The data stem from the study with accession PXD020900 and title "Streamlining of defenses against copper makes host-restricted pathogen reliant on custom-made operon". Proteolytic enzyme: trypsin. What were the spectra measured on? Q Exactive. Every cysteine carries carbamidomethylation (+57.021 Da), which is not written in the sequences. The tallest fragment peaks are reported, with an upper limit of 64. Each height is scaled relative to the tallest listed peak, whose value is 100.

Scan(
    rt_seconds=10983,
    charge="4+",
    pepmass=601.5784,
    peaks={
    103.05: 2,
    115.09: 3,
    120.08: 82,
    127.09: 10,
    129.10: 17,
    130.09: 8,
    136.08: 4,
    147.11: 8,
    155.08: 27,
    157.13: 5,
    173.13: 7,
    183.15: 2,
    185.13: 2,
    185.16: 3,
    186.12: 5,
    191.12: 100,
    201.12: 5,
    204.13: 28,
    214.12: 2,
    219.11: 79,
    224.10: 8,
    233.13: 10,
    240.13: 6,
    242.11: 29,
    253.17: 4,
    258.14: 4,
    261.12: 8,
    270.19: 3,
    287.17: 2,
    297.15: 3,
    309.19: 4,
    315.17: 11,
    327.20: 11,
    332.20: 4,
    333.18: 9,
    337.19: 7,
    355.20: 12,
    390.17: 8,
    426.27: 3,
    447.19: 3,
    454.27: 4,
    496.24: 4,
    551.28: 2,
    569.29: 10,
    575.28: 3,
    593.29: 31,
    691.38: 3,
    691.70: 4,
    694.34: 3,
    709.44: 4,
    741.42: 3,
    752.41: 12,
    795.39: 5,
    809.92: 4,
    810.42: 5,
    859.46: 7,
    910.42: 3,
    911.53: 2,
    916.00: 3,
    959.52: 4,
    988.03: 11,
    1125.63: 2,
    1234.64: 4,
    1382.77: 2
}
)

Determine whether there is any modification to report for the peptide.
None to report.

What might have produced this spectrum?
AFLPGSLVDLRPVKDTTPYEGK
How sure: very high, 99%
Next best: none found

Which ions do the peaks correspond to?
191.12 -> a2, 120.08 -> imm. F, 219.11 -> b2, 593.29 -> y5, 242.11 -> int(PGS), 204.13 -> y2, 155.08 -> int(PG), 129.10 -> y1-H2O, 752.41 -> y13++, 355.20 -> int(LPGS), 988.03 -> y18++, 315.17 -> y3-H2O, 127.09 -> int(PG-CO), 569.29 -> y10++, 233.13 -> int(PY-CO), 333.18 -> y3, 147.11 -> y1, 130.09 -> y1-NH3, 224.10 -> int(PGS-H2O), 261.12 -> int(PY), 390.17 -> int(PYE), 173.13 -> int(SL-CO), 859.46 -> y15++, 240.13 -> int(GSL-H2O), 201.12 -> int(SL), 186.12 -> y2-H2O, 795.39 -> y7, 332.20 -> b3, 496.24 -> y4, 454.27 -> int(PGSLV), 258.14 -> int(GSL), 136.08 -> imm. Y, 809.92 -> y14++, 959.52 -> y17++, 1234.64 -> y11, 694.34 -> y6, 270.19 -> int(LR), 575.28 -> y5-H2O, 916.00 -> y16++, 910.42 -> y8, 297.15 -> y5++, 447.19 -> int(PYEG), 691.38 -> y19+++

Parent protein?
30S ribosomal protein S1 (rpsA, A0ABR4RBB5), residues 139 to 160.

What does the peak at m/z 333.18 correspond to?
m/z 333.18 represents y3, namely the last 3 residues (EGK), charge 1+.

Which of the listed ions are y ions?
y1, y2, y3, y4, y5, y6, y7, y8, y10, y11, y13, y14, y15, y16, y17, y18 and y19.

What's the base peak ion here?
mz=191.12; ion=a2; description=the first 2 residues (AF), charge 1+, minus CO